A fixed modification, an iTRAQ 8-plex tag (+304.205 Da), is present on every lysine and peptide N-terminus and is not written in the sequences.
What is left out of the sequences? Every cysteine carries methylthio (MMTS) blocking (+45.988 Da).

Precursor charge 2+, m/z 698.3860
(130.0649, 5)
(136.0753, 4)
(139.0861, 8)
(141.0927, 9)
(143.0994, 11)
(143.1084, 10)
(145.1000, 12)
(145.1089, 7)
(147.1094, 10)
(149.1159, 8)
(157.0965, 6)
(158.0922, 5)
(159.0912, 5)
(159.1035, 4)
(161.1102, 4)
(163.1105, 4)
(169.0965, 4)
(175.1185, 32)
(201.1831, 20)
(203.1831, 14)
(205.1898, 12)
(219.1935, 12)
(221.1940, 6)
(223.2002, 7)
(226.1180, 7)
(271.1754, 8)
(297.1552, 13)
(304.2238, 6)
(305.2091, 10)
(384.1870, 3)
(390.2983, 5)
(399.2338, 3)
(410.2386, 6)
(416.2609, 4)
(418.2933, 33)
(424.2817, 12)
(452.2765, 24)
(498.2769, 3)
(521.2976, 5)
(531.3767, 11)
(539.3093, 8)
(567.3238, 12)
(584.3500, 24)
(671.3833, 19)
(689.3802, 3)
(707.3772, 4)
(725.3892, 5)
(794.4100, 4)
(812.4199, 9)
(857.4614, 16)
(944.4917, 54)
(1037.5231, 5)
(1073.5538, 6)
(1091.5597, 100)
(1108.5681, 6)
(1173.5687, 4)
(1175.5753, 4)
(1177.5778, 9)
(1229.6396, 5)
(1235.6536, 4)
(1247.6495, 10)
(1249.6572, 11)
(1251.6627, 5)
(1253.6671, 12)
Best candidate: FSWSPAGAIR
Assignment confidence: near certain, 99%
Elemental formula: C58[13C]7H98N17[15N]O16; Calculated monoisotopic mass: 1394.7613 Da; Mass error: -2.8 ppm; Matched intensity: 43%; Bond coverage: 8 of 9; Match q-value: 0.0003; Order taken from the database: P5-A6
Ion assignments:
m/z 944.4917: y9
m/z 175.1185: y1
m/z 452.2765: b1
m/z 584.3500: y6
m/z 671.3833: y7
m/z 857.4614: y8
m/z 297.1552: internal PAGA
m/z 567.3238: y6-NH3
m/z 424.2817: a1
m/z 305.2091: tag ion
m/z 812.4199: b4
m/z 539.3093: b2
m/z 271.1754: y2-NH3
m/z 226.1180: internal PAG
m/z 410.2386: internal PAGAI
m/z 1108.5681: b8
m/z 159.0912: W immonium
m/z 521.2976: b2-H2O
m/z 158.0922: y1-NH3
m/z 1037.5231: b7
m/z 725.3892: b3
m/z 416.2609: y4
m/z 707.3772: b3-H2O
m/z 794.4100: b4-H2O
m/z 689.3802: parent-H2O^2+
m/z 399.2338: y4-NH3

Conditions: Derived from Triticum aestivum. Sample details: strain: near-isogenic line pair qDSI.4B.1-8; material: flag leaf; time: 7 days after anthesis; fraction: 8. The digest was prepared with trypsin. The instrument was Q Exactive HF.